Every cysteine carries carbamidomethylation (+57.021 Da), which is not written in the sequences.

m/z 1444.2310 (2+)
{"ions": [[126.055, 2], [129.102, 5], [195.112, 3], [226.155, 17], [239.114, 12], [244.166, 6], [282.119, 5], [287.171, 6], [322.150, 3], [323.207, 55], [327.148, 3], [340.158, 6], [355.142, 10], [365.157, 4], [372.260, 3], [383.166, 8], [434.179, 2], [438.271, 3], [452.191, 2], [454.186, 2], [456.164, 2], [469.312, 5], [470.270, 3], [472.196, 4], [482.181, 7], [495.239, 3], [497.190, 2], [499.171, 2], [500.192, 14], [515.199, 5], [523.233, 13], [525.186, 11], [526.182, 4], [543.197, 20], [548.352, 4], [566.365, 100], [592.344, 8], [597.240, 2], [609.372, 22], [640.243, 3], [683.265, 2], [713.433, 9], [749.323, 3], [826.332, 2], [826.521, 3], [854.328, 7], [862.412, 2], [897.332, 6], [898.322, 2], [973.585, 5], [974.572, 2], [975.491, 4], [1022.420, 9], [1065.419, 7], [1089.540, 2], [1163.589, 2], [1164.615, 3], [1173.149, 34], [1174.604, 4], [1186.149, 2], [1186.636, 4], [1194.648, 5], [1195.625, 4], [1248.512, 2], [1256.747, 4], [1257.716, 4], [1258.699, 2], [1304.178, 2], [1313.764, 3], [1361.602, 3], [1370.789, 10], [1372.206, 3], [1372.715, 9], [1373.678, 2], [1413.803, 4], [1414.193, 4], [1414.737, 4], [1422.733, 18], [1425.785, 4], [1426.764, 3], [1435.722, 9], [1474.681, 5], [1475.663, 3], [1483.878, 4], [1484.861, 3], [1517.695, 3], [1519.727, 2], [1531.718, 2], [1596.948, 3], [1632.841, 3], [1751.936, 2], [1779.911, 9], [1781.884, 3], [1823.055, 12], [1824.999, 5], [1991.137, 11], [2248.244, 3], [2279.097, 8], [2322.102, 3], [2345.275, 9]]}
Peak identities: 129.102 [y1-H2O], 195.112 [int PP], 226.155 [y2-H2O], 239.114 [int HT], 244.166 [y2], 282.119 [b2], 323.207 [int PPK], 355.142 [int CPP], 365.157 [b3-H2O], 372.260 [y3], 383.166 [b3], 469.312 [y4], 515.199 [a4], 523.233 [int PPCPA], 525.186 [b4-H2O], 543.197 [b4], 566.365 [y5], 640.243 [b5], 713.433 [y6], 826.521 [y7], 897.332 [b7], 973.585 [y8], 1065.419 [b9], 1164.615 [y22-NH3²⁺], 1173.149 [y22²⁺], 1256.747 [y11], 1313.764 [y12], 1370.789 [y13], 1372.206 [y25²⁺], 1372.715 [y25²⁺ iso1], 1435.722 [p-NH3²⁺], 1483.878 [y14], 1517.695 [b13], 1596.948 [y15], 1823.055 [y17], 1991.137 [y19], 2322.102 [b21], 2345.275 [y22]
Sequence: [+43.0058]-THTCPPCPAPELLGGPSVFLFPPKPK
Probability: 0.85
Mods: carbamylation on the N-terminus
Error: -3.0 ppm
Backbone bonds with an ion: 19 of 25
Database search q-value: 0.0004
Measured neutral mass: 2886.447 Da
Stretches of unproven order: P6-C7, P8-A9, P10-E11, P16-V18, P25-K26

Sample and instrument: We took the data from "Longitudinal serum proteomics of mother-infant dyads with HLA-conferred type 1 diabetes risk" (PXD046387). Sampled organism(s): Homo sapiens. Serum diluted in 8 M urea, reduced (DTT), alkylated (IAA), trypsin digested, SepPak desalted; 500 ng on EASY-nLC 1200 with 40 cm C18 column, Q Exactive HF, data-dependent top-15 HCD. Sample conditions: material: cord blood serum; clinical group: HLA-conferred type 1 diabetes risk; time: birth. Cleaved with trypsin. MS instrument: Q Exactive HF | fragmentation: HCD.